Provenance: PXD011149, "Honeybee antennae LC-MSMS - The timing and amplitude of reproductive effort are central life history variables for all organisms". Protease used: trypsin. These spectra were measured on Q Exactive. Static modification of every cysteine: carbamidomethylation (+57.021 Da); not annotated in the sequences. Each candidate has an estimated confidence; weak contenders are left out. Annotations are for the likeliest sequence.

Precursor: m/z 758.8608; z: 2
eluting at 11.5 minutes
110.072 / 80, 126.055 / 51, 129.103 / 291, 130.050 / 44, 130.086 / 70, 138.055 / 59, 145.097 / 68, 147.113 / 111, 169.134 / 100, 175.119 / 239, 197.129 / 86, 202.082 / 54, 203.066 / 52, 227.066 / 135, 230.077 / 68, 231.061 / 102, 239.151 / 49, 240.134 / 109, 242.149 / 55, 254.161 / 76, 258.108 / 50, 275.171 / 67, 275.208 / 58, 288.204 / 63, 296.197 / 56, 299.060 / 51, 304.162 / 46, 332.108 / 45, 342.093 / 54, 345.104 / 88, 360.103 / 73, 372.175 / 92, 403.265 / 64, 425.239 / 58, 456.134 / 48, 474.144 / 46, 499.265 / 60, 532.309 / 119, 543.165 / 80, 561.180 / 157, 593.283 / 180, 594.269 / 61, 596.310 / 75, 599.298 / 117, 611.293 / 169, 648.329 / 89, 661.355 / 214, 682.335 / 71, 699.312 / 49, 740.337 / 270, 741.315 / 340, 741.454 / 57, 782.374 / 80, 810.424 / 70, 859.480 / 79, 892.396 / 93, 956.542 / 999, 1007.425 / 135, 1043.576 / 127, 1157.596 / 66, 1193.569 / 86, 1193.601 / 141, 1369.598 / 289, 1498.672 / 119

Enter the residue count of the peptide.
Peptide length = 13 residues.

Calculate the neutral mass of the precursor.
That works out to 1515.707 Da: (m/z − 1.00728) × 2.

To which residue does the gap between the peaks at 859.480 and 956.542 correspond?
The gap is 97.062, which matches proline (P), residue mass 97.053.

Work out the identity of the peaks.
y1+ 147.113, y2+ 275.208, y3+ 403.265, y4+ 532.309, y5+ 661.355, y7+ 859.480, y8+ 956.542, y9+ 1043.576, b1+ 130.050, b3+ 360.103, b4+ 474.144, b5+ 561.180, y1-H2O+ 129.103, y1-NH3+ 130.086, b2-H2O+ 227.066, b3-H2O+ 342.093, b4-H2O+ 456.134, b5-H2O+ 543.165, a3+ 332.108, internal PVV 296.197, internal DDN 345.104, internal PVVE 425.239

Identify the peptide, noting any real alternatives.
(ac)-SDDNSPVVEEQKK
Confidence: firm, 99%
Next best: none